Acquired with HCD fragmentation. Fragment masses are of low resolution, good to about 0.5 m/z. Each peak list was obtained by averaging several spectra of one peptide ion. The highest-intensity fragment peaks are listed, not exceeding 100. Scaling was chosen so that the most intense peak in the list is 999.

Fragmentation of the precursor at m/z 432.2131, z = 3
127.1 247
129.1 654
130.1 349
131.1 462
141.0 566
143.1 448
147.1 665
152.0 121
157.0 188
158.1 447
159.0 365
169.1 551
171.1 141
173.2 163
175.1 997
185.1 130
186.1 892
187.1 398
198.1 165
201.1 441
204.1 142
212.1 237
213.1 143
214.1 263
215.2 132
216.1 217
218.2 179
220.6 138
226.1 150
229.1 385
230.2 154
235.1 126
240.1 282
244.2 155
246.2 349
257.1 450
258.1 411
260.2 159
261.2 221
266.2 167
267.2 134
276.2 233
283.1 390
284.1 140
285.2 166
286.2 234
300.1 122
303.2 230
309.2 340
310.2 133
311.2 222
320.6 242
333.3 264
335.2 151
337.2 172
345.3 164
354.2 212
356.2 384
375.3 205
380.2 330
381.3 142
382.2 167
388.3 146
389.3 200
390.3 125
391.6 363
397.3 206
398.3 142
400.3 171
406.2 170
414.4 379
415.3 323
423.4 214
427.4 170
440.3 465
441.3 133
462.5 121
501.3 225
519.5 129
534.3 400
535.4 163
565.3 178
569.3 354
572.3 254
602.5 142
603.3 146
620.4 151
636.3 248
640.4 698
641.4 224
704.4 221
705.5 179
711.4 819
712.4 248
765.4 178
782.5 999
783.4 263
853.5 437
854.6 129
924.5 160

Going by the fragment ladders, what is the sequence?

The precursor at m/z 432.2131, charge 3+, has a neutral mass of 1293.617 Da.

y series, reading in from the C-terminus, initial value water plus a proton (19.018):
y1 175.1: +156.1 = R
y2 303.2: +128.1 = K/Q
y3 440.3: +137.1 = H
y4 569.3: +129.0 = E
y5 640.4: +71.1 = A
y6 711.4: +71.0 = A
y7 782.5: +71.1 = A
y8 853.5: +71.0 = A
y9 924.5: +71.0 = A
Subtracting the last y ion from MH+: 370.1 = unidentified residues

Partial sequence: {370.1}AAAAAEH(K/Q)R.

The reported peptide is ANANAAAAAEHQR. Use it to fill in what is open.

370.1: ANAN, 370.160 by calculation
The peptide's calculated mass is 1293.617 Da.

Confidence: 0.99
Explained peaks:
* 158.1 = a2
* 175.1 = y1
* 186.1 = b2
* 229.1 = a3
* 240.1 = b3-NH3
* 257.1 = b3 or b6²⁺
* 286.2 = y2-NH3
* 303.2 = y2
* 309.2 = y9³⁺
* 354.2 = b4-NH3
* 356.2 = y6²⁺
* 391.6 = y7²⁺
* 427.4 = y8²⁺
* 440.3 = y3
* 441.3 = y3 isotope
* 569.3 = y4
* 640.4 = y5
* 641.4 = y5 isotope
* 711.4 = y6
* 712.4 = y6 isotope
* 782.5 = y7
* 783.4 = y7 isotope
* 853.5 = y8
* 854.6 = y8 isotope
* 924.5 = y9